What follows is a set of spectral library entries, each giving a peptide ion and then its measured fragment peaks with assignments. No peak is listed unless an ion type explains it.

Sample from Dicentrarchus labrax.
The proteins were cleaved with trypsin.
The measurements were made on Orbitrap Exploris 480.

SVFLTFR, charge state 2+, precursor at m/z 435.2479
120.081|360 "imm. F"
158.092|27 "y1-NH3"
159.113|999 "a2"
175.119|119 "y1"
187.107|214 "b2"
221.128|30 "internal TF-CO"
233.164|118 "internal FL-CO"
249.123|22 "internal TF"
261.160|47 "internal FL"
305.159|39 "y2-NH3"
322.186|34 "y2"
333.192|18 "y5-H2O++"
334.175|28 "b3"
344.196|12 "internal FLT-H2O"
362.206|14 "internal FLT"
406.207|32 "y3-NH3"
423.234|251 "y3"
518.313|15 "y4-H2O"
536.318|239 "y4"
665.374|17 "y5-H2O"
666.366|27 "y5-NH3"
683.387|799 "y5"
Confidence: confident